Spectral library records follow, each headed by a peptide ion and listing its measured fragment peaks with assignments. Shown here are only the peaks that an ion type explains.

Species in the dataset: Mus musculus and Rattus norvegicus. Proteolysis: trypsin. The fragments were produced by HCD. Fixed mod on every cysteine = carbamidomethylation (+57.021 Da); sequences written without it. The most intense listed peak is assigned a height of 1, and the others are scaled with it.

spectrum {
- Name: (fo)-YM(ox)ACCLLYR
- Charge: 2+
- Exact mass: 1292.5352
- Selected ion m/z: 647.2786
133.043=0.058 [C(cam) immonium],
136.076=0.286 [Y immonium],
158.092=0.056 [y1-NH3],
175.120=0.520 [y1],
246.127=0.034 [internal-CL-CO],
274.123=0.034 [internal-CL],
275.104=0.047 [b2-CH4SO],
311.108=0.040 [a2],
321.157=0.097 [y2-NH3],
338.184=0.554 [y2],
339.102=1.000 [b2],
410.141=0.244 [b3],
434.151=0.079 [internal-CCL],
434.239=0.043 [y3-NH3],
451.269=0.348 [y3],
505.194=0.038 [internal-ACCL],
564.353=0.236 [y4],
570.170=0.066 [b4],
615.277=0.091 [prec-CH4SO++],
707.361=0.044 [y5-NH3],
724.383=0.549 [y5],
867.394=0.036 [y6-NH3],
884.415=0.689 [y6],
955.452=0.957 [y7]
}
ID confidence: fairly confident, 90%